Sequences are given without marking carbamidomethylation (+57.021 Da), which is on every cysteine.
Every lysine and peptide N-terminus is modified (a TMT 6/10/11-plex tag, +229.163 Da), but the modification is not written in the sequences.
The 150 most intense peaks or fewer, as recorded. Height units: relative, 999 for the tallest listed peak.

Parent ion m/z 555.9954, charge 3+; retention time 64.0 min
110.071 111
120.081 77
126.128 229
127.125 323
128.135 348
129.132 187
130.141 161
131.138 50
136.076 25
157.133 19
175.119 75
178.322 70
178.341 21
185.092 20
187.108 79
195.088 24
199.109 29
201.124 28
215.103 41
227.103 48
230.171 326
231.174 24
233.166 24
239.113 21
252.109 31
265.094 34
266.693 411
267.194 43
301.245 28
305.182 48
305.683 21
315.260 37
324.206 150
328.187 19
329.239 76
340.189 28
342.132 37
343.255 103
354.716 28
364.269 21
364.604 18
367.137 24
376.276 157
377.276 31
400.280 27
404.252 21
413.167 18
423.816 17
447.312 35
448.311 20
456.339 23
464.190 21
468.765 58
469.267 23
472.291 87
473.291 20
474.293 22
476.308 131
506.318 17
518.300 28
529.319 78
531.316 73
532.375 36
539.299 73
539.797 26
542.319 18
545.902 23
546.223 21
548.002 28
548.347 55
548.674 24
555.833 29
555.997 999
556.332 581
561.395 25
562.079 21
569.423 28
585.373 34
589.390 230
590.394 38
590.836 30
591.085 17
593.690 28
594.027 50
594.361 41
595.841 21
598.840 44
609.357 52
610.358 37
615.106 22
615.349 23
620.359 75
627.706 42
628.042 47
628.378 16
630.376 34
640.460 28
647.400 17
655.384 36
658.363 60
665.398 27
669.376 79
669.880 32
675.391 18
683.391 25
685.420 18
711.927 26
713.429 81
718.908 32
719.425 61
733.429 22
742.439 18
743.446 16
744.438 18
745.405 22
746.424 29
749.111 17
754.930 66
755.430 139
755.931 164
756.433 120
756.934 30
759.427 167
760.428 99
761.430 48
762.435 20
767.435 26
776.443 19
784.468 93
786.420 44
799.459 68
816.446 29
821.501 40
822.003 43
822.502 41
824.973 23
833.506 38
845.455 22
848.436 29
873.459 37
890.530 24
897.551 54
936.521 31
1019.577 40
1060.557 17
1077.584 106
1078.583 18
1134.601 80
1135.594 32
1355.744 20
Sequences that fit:
1) VFLPFADDKR | secure
PTMs: only the fixed ones
Formula: C73[13C]8H126N16[15N]2O19
Theoretical neutral mass: 1664.9656 Da
From protein: X-ray repair cross-complementing protein 6 (XRCC6, P12956)
Position in protein: 435-444
Species: Homo sapiens
Neutral mass: 1664.964 Da
Specificity: one end was not made by the enzyme
Residues the ladder does not order: P4-F5, A6-D7
Peaks accounted for:
Imm-F	120.081
reporter ion	126.128
reporter ion	127.125
reporter ion	128.135
reporter ion	129.132
reporter ion	130.141
reporter ion	131.138
y1	175.119
cleaved tag	230.171
cleaved tag isotope	231.174
y2(2+)	266.693
y2(2+) isotope	267.194
a1	301.245
y3(2+)	324.206
b1	329.239
b2	476.308
y2	532.375
y7(2+)	539.299
y7(2+) isotope	539.797
int PFADD	546.223
prec(3+)	555.997
prec(3+) isotope	556.332
a3	561.395
b3	589.390
b3 isotope	590.394
y8(2+)	595.841
y3-NH3	630.376
y3	647.400
y9(2+)	669.376
y9(2+) isotope	669.880
y4-NH3	745.405
y5-NH3	816.446
b5	833.506
b7	1019.577
y7-NH3	1060.557
y7	1077.584
y7 isotope	1078.583
b8	1134.601

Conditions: Species sampled: Homo sapiens. Experimental condition: material: cultured cells. Proteolysis was carried out with trypsin. Mass spectrometer: Orbitrap Fusion Lumos. Fragmentation method: HCD.